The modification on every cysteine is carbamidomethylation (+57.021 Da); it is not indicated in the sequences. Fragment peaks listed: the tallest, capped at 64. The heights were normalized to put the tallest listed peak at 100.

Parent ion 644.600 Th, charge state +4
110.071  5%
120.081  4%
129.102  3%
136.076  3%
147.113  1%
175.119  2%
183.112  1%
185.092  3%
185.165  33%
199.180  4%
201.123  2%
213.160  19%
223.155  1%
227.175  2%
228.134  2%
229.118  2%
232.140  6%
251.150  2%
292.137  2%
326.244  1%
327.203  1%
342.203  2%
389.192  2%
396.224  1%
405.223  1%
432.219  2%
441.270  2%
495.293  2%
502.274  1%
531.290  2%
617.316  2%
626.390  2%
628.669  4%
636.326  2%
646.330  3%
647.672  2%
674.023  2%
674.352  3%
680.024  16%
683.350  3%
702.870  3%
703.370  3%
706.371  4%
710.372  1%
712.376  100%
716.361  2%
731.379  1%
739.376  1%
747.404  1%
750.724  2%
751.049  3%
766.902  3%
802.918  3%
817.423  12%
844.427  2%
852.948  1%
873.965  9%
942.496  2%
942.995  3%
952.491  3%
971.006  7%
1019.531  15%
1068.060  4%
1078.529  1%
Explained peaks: y1+ +R at 175.119 | y2+ +G at 232.140 | y4+ +AE at 432.219 | y5+ +V at 531.290 | y8+ +QGQ at 844.427 | y10+ +SF at 1078.529 | y12++ +GR at 646.330 | y13++ +L at 702.870 | y14++ +Q at 766.902 | y15++ +T at 817.423 | y16++ +L at 873.965 | y17++ +H at 942.496 | y17+++ at 628.669 | y18++ +G at 971.006 | y18+++ at 647.672 | y19++ +P at 1019.531 | y19+++ at 680.024 | y20++ +P at 1068.060 | y20+++ at 712.376 | y21+++ +D at 750.724 | b2+ +VL at 213.160 | b3+ +L at 326.244 | b4+ +D at 441.270 | a2+ at 185.165 | int(LL-CO) at 199.180 | int(LD-CO) at 201.123 | int(HL-CO) at 223.155 | int(LL) at 227.175 | int(QV) at 228.134 | int(LD) at 229.118 | int(HL) at 251.150 | int(LLD) at 342.203 | int(PPGH) at 389.192 | int(PGHL) at 405.223 | int(PPGHL) at 502.274 | immonium H at 110.071 | immonium F at 120.081 | y13++ isotope at 703.370 | y17++ isotope at 942.995
Interpretation: VLLDPPGHLTQLGRSFQGQVAEGR
How sure: very strong
Modified residues: none | Residues the ladder does not order: V1-L2, G13-R14, S15-F16, Q17-Q19, A21-E22

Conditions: The sample: run type: standard. Method used for fragmentation: HCD. The sample consists of synthetic peptides.